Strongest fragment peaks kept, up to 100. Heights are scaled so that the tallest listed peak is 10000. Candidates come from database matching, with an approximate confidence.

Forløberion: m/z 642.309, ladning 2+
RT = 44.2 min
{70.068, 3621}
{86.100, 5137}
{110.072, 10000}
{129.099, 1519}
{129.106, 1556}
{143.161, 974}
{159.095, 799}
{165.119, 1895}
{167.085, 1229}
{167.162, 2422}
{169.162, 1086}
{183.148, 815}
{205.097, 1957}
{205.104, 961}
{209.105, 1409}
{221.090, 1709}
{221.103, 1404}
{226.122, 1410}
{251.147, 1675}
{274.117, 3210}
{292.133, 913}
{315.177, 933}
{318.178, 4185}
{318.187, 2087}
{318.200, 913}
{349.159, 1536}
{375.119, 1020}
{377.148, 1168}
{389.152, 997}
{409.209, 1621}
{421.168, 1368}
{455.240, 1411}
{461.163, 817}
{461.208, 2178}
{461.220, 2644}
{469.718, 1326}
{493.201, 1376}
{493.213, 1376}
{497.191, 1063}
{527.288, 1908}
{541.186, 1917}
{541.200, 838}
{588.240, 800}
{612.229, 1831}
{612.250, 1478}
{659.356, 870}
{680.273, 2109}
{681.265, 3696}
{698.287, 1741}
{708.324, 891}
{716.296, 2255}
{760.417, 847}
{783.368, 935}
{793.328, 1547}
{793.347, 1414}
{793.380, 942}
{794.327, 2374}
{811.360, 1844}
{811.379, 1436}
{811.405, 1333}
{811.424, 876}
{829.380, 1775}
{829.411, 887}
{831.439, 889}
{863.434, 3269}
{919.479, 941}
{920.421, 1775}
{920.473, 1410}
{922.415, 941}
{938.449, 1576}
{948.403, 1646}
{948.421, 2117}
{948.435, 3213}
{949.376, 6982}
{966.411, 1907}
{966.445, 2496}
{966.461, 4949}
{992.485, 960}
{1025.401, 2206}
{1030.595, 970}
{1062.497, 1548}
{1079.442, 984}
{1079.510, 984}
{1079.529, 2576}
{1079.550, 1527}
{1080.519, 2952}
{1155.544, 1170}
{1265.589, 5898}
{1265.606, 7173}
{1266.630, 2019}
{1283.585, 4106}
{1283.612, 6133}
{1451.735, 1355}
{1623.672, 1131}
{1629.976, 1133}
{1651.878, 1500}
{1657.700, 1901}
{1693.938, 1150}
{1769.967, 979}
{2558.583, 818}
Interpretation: QYEHASIHLW
Confidence in the match: 99%
Chemical formula: C60H82N16O16 | Theoretical neutral mass: 1282.6095 Da | Bonds covered: 7 of 9 | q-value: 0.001 | From protein: Caprin-1 (CAPRIN1, Q14444) | Position in protein: 206-215 | Observed mass: 1282.603 Da | Order not fixed by the main ion series: H4-S6
Marked peaks: 205.097: y1, 318.178: y2, 455.240: y3, 992.485: y8, 1155.544: y9, 292.133: b2, 421.168: b3, 716.296: b6, 829.380: b7, 966.445: b8, 1079.529: b9, 274.117: b2-H2O, 541.200: b4-NH3, 612.250: b5-NH3, 698.287: b6-H2O, 811.379: b7-H2O, 948.435: b8-H2O, 1062.497: b9-NH3, 938.449: a8, 1283.612: prec, 110.072: immonium H

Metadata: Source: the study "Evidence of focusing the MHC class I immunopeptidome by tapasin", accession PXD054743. The sample was taken from Homo sapiens. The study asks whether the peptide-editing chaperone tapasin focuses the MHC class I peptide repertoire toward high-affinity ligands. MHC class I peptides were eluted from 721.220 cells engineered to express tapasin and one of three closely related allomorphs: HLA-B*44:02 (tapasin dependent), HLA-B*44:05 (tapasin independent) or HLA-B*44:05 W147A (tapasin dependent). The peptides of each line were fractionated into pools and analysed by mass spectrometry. Recorded for this sample: strain: LCL 721.220; material: B-lymphoblast cell line; genotype: HLA-B*44:02 with tapasin; extract: MHC class I immunoaffinity purified peptides, acid eluted; fraction: 3. The peptides were analyzed without enzymatic digestion. The peptides were measured on TripleTOF 5600.